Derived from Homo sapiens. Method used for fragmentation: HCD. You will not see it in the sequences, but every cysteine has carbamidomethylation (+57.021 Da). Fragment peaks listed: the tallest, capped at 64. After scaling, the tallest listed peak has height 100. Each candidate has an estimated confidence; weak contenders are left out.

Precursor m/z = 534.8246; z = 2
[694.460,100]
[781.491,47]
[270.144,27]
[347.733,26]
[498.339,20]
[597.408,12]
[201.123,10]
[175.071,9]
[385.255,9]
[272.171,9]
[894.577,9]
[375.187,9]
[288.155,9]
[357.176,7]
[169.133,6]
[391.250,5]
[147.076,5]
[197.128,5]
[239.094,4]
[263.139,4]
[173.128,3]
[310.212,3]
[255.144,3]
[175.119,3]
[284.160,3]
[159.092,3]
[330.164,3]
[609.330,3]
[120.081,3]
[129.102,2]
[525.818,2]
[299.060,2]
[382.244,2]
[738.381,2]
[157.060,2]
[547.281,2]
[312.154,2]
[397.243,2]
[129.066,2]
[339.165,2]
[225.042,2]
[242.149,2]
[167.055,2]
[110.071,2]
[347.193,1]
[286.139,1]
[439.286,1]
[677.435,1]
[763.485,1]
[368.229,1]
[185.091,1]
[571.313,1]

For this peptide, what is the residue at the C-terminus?
Arginine, R.

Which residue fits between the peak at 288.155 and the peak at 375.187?
A difference of 87.032 is observed; it matches serine (S), residue mass 87.032.

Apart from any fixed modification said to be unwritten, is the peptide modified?
No, nothing to report.

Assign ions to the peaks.
- 147.076: a2
- 157.060: b2-H2O
- 169.133: int. PV-CO
- 173.128: int. SL-CO
- 175.071: b2
- 175.119: y1
- 185.091: int. SP
- 197.128: int. PV
- 201.123: int. SL
- 255.144: y2-NH3
- 270.144: b3-H2O
- 272.171: y2
- 284.160: int. SPV
- 288.155: b3
- 310.212: int. PVL
- 347.193: a4
- 347.733: y6 2+
- 357.176: b4-H2O
- 368.229: y3-NH3
- 375.187: b4
- 382.244: y7-H2O 2+
- 385.255: y3
- 391.250: y7 2+
- 397.243: int. LSPV
- 498.339: y4
- 525.818: parent-H2O 2+
- 571.313: b6
- 597.408: y5
- 677.435: y6-NH3
- 694.460: y6
- 763.485: y7-H2O
- 781.491: y7
- 894.577: y8

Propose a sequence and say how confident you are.
SSLSPVLLPR, probability 99%

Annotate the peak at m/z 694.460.
The identity of the m/z 694.460 peak is y6: the last 6 residues (PVLLPR), charge 1+.

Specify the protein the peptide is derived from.
Cerberus (CER1, O95813), residues 28 to 37.